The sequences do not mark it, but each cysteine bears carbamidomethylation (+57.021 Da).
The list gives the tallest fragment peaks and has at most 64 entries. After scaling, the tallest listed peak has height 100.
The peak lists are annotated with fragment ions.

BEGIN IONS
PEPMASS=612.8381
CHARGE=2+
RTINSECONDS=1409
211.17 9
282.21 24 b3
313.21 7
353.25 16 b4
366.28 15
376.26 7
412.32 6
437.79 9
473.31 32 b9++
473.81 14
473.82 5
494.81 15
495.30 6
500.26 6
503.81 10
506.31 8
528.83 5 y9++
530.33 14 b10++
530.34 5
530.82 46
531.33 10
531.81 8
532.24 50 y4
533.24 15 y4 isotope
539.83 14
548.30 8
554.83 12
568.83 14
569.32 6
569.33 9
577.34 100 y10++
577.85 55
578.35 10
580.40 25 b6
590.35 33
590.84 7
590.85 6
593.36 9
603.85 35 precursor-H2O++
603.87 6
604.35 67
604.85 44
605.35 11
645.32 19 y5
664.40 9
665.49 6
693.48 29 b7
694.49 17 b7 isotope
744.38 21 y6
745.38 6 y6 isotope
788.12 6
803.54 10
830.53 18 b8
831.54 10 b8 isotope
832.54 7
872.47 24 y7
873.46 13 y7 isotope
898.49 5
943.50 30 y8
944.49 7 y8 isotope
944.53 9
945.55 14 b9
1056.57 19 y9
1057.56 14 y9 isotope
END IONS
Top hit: APLAKVIHDNF [99%]
Modified residues: none
Theoretical neutral mass: 1223.6663 Da
Precursor error: -3.8 ppm
Share of listed intensity explained: 50%
Backbone bonds with an ion: 10 of 10
Protein match: Glyceraldehyde-3-phosphate dehydrogenase (GAPDH, P04406)

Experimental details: The origin of the sample is Homo sapiens. Conditions of this sample: material: neural retina; clinical group: healthy (no visual impairment). Proteolysis was carried out with chymotrypsin. The experiment used timsTOF Pro 2 as its mass spectrometer. MS2 resolution: low (0.5 m/z tolerance).